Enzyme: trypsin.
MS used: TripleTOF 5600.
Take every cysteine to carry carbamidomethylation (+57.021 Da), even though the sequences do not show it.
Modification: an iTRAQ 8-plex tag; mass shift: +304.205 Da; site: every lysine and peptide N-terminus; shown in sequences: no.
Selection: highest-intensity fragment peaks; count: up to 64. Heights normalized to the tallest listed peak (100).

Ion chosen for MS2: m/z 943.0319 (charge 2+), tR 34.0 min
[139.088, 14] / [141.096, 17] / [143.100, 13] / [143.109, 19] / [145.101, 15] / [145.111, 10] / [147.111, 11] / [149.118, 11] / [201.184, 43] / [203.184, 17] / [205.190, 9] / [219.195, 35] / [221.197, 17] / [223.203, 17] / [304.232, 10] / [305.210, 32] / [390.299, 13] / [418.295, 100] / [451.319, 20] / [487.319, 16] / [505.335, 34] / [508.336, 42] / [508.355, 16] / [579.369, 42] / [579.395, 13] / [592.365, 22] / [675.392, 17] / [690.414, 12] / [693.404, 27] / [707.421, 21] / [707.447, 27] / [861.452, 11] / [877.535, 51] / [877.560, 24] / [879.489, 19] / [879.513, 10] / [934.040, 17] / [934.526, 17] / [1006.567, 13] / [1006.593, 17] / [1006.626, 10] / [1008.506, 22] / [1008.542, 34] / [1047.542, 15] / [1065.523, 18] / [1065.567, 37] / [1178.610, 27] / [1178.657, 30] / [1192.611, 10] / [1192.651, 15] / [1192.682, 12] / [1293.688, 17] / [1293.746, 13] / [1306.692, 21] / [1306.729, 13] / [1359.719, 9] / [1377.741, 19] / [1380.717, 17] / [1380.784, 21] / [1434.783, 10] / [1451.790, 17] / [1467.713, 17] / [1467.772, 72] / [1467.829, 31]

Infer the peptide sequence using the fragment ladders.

For the precursor at m/z 943.0319 in charge state 2+, the neutral mass is 1884.049 Da.

The y ladder begins at 19.018 (water plus a proton) and is read from the C-terminus:
y1 451.319: +432.301 = K(+304.21)
y2 508.336: +57.017 = G
y3 579.369: +71.033 = A
y4 707.447: +128.078 = Q
y6 877.535: +170.088 = a gap, perhaps A + V, or G + L/I
y7 1006.593: +129.058 = E
y(n) 1467.772: +461.179 = an unassigned stretch
Remaining mass between the last y ion and MH+: 417.28 = L/I with the terminal +304.21

b series, read from the N-terminus, beginning at a proton (1.007):
b1 418.295: +417.288 = L/I with the terminal +304.21
b2 505.335: +87.040 = S
b3 592.365: +87.030 = S
b4 693.404: +101.039 = T
b5 879.489: +186.085 = W
b6 1008.542: +129.053 = E
b7 1065.567: +57.025 = G
b8 1178.657: +113.090 = L/I
b10 1377.741: +199.084 = a gap, perhaps A + Q
Final b -> MH+ less water: 489.30 = a gap, perhaps G + K(+304.21)

Peptide matched to the spectrum: LSSTWEGIQAGK, computed mass 1884.057 Da. The steps do not tell L from I, so the letters chosen there are not shown by the ladders.

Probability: 0.99
Identified fragments: 390.299: a1 | 418.295: b1 | 451.319: y1 | 487.319: b2-18 | 505.335: b2 | 508.336: y2 | 579.369: y3 | 592.365: b3 | 675.392: b4-18 | 690.414: y4-17 | 693.404: b4 | 707.447: y4 | 877.535: y6 | 879.489: b5 | 934.040: p-18(2+) | 934.526: p-17(2+) | 1006.593: y7 | 1008.542: b6 | 1047.542: b7-18 | 1065.567: b7 | 1178.657: b8 | 1192.651: y8 | 1293.688: y9 | 1306.692: b9 | 1359.719: b10-18 | 1377.741: b10 | 1380.717: y10 | 1467.772: y11